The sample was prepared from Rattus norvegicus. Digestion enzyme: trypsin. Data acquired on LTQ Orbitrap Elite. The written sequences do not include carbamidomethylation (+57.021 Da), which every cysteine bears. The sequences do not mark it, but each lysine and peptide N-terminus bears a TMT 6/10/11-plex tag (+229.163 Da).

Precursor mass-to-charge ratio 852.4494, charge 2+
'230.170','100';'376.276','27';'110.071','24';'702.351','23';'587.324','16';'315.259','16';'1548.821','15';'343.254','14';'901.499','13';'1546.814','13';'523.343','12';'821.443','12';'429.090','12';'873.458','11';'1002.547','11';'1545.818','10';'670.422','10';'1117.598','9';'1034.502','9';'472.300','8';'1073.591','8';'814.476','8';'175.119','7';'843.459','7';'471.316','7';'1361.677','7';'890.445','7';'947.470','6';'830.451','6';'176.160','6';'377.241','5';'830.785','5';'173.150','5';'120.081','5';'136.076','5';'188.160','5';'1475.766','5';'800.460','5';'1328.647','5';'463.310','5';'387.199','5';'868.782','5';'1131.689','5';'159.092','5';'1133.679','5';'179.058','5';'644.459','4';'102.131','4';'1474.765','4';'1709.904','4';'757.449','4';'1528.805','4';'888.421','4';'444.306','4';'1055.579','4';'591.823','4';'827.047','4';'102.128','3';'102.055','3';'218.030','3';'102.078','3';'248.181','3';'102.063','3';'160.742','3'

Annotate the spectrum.
immonium E at 102.055; immonium F at 120.081; whole tag at 230.170; a1 at 315.259; b1 at 343.254; y1 at 376.276; a2 at 444.306; b2 at 472.300; y2 at 523.343; b3 at 587.324; y3 at 670.422; b4 at 702.351; y4 at 757.449; y5 at 814.476; p-H2O++ at 843.459; b6 at 890.445; y6 at 901.499; b7 at 947.470; y7 at 1002.547; b8 at 1034.502; y8 at 1117.598; b10 at 1328.647

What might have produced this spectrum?
LEDDTSGSFFK, secure

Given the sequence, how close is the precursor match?
Calculation gives m/z 852.4483, hence an error of +1.3 ppm.